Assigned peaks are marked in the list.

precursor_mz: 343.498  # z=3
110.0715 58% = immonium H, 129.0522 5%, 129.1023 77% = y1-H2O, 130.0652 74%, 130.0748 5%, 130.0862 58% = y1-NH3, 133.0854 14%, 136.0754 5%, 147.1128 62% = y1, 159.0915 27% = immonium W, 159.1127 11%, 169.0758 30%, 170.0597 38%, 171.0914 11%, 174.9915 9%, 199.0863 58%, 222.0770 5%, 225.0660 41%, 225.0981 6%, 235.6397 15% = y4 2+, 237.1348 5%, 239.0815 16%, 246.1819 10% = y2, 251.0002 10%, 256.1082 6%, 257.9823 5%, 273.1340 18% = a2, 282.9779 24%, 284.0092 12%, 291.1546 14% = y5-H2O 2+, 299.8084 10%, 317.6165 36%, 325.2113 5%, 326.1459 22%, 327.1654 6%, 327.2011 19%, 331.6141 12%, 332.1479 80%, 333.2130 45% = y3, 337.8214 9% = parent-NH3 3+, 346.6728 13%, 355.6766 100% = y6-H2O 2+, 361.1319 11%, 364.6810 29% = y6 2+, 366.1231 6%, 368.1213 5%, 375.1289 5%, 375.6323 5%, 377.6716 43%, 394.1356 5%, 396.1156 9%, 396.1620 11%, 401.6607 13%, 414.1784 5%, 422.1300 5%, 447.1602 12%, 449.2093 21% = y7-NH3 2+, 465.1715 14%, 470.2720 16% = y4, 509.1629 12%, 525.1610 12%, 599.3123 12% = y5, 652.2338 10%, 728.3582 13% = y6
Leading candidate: NWEEHSVK
Confidence: 99%
Runners-up: none found
PTMs: none
Explained intensity: 43%
Protein match: Zinc finger protein 556 (ZNF556, Q9HAH1)
Organism: Homo sapiens

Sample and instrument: The sample is from Homo sapiens. Proteolytic enzyme: trypsin. These are HCD spectra.